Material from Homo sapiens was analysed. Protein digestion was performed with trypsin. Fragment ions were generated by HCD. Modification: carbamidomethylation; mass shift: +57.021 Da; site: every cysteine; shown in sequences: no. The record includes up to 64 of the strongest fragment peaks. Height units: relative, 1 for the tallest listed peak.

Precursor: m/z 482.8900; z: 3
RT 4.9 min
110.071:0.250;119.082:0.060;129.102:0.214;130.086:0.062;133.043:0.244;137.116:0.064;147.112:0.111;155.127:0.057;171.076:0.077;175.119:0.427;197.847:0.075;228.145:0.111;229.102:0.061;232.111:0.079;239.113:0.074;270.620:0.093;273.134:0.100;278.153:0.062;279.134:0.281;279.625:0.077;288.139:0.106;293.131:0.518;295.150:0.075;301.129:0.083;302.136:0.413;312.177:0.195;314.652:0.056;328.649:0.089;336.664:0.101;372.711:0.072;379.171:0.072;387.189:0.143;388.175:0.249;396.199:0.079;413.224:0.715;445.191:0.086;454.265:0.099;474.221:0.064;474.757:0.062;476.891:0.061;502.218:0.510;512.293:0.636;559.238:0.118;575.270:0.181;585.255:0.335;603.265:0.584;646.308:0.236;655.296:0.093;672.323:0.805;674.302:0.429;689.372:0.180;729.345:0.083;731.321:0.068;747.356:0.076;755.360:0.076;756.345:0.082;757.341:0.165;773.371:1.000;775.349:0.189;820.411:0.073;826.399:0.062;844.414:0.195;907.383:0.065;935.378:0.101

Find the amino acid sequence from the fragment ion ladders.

The precursor's neutral mass is 1445.648 Da, given m/z 482.8900 and charge 3+.

y series, read from the C-terminus, starting from water plus a proton (19.018):
y1 175.119: +156.101 = R
y2 312.177: +137.058 = H
y3 413.224: +101.047 = T
y4 512.293: +99.069 = V
y5 672.323: +160.030 = C(+57.02)
y6 773.371: +101.048 = T
y7 844.414: +71.043 = A
Going from the last y ion to the whole peptide (MH+): 602.24 = an unassigned stretch

We read the b series from the N-terminus, starting from a proton (1.007):
b2 228.145: +227.138 = a gap that may be A + R, or L/I + N, or Q + V (this step gives no order)
b3 388.175: +160.030 = C(+57.02)
b4 502.218: +114.043 = N
b5 603.265: +101.047 = T
b6 674.302: +71.037 = A
b7 775.349: +101.047 = T
b8 935.378: +160.029 = C(+57.02)

Result: <227.138>CNTATCVTHR, incomplete where a mass is shown.

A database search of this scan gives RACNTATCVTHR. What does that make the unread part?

227.138 = RA (calculated 227.138)
Total: 1445.662 Da calculated, 1445.648 Da from the precursor.

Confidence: 0.90
Annotated peaks: 110.071 [Imm-H], 133.043 [Imm-C(cam)], 175.119 [y1], 228.145 [b2], 239.113 [internal TH], 293.131 [b5-H2O^2], 295.150 [y2-NH3], 302.136 [b5^2], 312.177 [y2], 328.649 [b6-H2O^2], 336.664 [y5^2], 379.171 [b7-H2O^2], 387.189 [y6^2], 388.175 [b3], 396.199 [y3-NH3], 413.224 [y3], 474.221 [a4], 476.891 [prec-H2O^3], 502.218 [b4], 512.293 [y4], 575.270 [a5], 585.255 [b5-H2O], 603.265 [b5], 646.308 [a6], 655.296 [y5-NH3], 672.323 [y5], 674.302 [b6], 747.356 [a7], 755.360 [y6-H2O], 756.345 [y6-NH3], 757.341 [b7-H2O], 773.371 [y6], 775.349 [b7], 826.399 [y7-H2O], 844.414 [y7], 907.383 [a8], 935.378 [b8]